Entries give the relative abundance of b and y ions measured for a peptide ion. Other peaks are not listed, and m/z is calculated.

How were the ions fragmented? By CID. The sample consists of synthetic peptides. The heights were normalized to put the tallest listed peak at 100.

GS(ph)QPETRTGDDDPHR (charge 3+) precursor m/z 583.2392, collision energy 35
175.119	2	y1
205.119	4	y3^2
262.632	3	y4^2
312.178	1	y2
320.146	4	y5^2
353.086	1	b3
377.659	2	y6^2
406.170	1	y7^2
409.231	42	y3
456.694	3	y8^2
497.703	2	b9^2
524.258	7	y4
534.745	7	y9^2
555.217	4	b10^2
585.268	1	y10^2
612.730	4	b11^2
639.284	6	y5
649.790	2	y11^2
670.244	7	b12^2
698.316	100	y12^2
754.311	3	y6
762.345	11	y13^2
787.299	4	b14^2
811.333	1	y7
912.381	1	y8
1109.426	1	b10

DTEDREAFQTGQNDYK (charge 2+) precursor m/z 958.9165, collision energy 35
310.176	33	y2
425.203	3	y3
461.151	2	b4
539.246	7	y4
550.754	2	y9^2
617.253	4	b5
650.794	2	y11^2
667.305	2	y5
689.797	3	b12^2
724.326	24	y6
728.844	68	y12^2
746.295	12	b6
786.358	30	y13^2
804.332	3	b14^2
817.332	18	b7
825.374	33	y7
850.879	8	y14^2
885.864	11	b15^2
901.403	100	y15^2
964.401	5	b8
1092.459	39	b9
1100.501	10	y9
1171.538	10	y10
1193.507	19	b10
1250.528	9	b11
1300.580	7	y11
1378.587	13	b12
1492.630	13	b13
1607.657	77	b14
1770.720	7	b15

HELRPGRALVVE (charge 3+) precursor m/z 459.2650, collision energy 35
148.060	12	y1
247.129	7	y2
267.109	10	b2
268.651	11	b4^2
372.224	1	y7^2
423.738	4	b7^2
498.801	4	y9^2
515.799	16	b9^2
536.294	2	b4
555.343	63	y10^2
565.333	100	b10^2
614.867	46	b11^2
619.864	68	y11^2
840.494	9	y8

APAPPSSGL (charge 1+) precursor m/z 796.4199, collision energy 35
460.240	5	y5
521.272	3	b6
557.293	100	y6
608.304	7	b7
628.330	12	y7
665.325	3	b8
725.383	2	y8

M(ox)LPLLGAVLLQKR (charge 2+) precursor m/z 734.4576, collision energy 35
261.127	2	b2
303.214	2	y2
358.180	1	b3
431.272	5	y3
471.264	6	b4
499.329	4	y9^2
544.357	7	y4
555.872	5	y10^2
584.348	9	b5
604.398	100	y11^2
641.369	2	b6
657.441	10	y5
660.940	2	y12^2
712.406	4	b7
756.509	8	y6
811.475	3	b8
827.546	7	y7
884.568	39	y8
924.559	3	b9
997.652	11	y9
1037.643	3	b10
1110.736	2	y10
1165.701	1	b11
1207.788	20	y11